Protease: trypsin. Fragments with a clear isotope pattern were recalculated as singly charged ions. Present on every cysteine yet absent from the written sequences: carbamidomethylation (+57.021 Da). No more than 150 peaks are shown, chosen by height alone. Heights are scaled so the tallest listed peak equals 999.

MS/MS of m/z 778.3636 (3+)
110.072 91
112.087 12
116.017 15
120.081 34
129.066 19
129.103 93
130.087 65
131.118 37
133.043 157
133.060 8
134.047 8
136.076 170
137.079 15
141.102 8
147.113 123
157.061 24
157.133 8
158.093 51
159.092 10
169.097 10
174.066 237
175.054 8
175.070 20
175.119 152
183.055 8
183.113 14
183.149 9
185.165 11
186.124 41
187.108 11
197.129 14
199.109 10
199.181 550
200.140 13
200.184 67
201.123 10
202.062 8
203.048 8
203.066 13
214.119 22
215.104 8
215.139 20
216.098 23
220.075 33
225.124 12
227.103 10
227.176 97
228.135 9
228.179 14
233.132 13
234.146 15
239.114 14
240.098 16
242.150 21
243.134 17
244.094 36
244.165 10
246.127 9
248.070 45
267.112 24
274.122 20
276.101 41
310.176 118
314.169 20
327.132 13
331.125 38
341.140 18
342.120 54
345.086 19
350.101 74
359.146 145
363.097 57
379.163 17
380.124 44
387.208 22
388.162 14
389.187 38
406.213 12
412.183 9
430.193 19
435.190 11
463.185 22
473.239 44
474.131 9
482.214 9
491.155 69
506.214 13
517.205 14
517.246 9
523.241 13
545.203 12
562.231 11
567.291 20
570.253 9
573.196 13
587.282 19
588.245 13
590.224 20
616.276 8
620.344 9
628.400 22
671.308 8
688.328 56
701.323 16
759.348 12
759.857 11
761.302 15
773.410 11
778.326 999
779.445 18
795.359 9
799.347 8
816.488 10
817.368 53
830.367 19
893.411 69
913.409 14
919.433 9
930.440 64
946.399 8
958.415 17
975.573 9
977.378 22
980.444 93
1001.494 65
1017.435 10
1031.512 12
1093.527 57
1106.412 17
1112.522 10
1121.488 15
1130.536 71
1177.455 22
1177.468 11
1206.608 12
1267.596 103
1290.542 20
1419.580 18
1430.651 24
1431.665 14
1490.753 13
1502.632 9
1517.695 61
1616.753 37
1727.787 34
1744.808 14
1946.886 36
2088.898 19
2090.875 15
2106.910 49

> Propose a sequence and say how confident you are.
LICSDQVSYHEALETNYYK [99%]

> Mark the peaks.
  110.072 immonium H
  129.103 y1-H2O
  130.087 y1-NH3
  133.043 immonium C(cam)
  134.047 immonium C(cam) iso1
  136.076 immonium Y
  137.079 immonium Y iso1
  147.113 y1
  169.097 int(VS-H2O)
  175.070 int(SD-CO)
  187.108 int(VS)
  199.181 a2
  200.140 int(QV-CO)
  200.184 a2 iso1
  203.066 int(SD)
  215.139 int(LE-CO)
  216.098 int(TN)
  220.075 int(CS-CO)
  225.124 int(LE-H2O)
  227.176 b2
  228.135 int(QV)
  228.179 b2 iso1
  243.134 int(LE)
  244.094 int(DQ)
  246.127 int(IC-CO)
  248.070 int(CS)
  274.122 int(IC)
  310.176 y2
  314.169 int(EAL)
  327.132 int(YY)
  331.125 int(SDQ)
  345.086 int(CSD-H2O)
  363.097 int(CSD)
  379.163 int(TNY)
  387.208 b3
  388.162 int(SYH)
  430.193 int(SDQV)
  473.239 y3
  491.155 int(CSDQ)
  517.205 int(SYHE)
  570.253 y4-NH3
  587.282 y4
  671.308 y5-NH3
  688.328 y5
  759.348 y12²⁺
  817.368 y6
  1001.494 y8
  1112.522 y9-H2O
  1130.536 y9
  1267.596 y10
  1430.651 y11
  1431.665 y11 iso1
  1517.695 y12
  1616.753 y13
  1727.787 y14-NH3
  1744.808 y14
  1946.886 y16
  2088.898 y17-H2O
  2106.910 y17

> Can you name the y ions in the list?
y1, y2, y3, y4, y5, y6, y8, y9, y10, y11, y12, y13, y14, y16 and y17.

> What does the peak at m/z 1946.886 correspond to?
Ion y16 is the peak at m/z 1946.886: the last 16 residues (SDQVSYHEALETNYYK), charge 1+.